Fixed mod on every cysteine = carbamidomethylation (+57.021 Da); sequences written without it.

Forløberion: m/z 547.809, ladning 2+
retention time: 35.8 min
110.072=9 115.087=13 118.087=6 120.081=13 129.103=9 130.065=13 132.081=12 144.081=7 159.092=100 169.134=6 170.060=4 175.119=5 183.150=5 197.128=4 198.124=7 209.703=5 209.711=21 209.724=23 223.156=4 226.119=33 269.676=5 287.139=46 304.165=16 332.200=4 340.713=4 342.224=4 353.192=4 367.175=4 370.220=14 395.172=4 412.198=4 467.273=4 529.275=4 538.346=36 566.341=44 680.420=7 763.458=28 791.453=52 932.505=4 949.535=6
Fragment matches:
y1: 118.087
y2: 304.165
y4: 529.275
b3: 370.220
b4: 467.273
b5: 566.341
b6++: 332.200
b7: 791.453
b3-NH3: 353.192
a3: 342.224
a5: 538.346
a7: 763.458
internal PV-CO: 169.134
internal PV: 197.128
internal PQ-CO: 198.124
internal PQ: 226.119
internal PQW: 412.198
imm(W): 159.092
Ranking:
* VNRPVPQWV, probability 99%
Elemental formula: C51H79N15O12
Calculated mass: 1093.6033 Da
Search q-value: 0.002
Observed mass: 1093.603 Da
Peptide ends: one end was not made by the enzyme
Stretches of unproven order: V1-R3

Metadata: Organism(s): Macrostomum lignano. Conditions of this sample: strain: DV1. Digest: trypsin. Fragmentation: HCD; instrument: Q Exactive.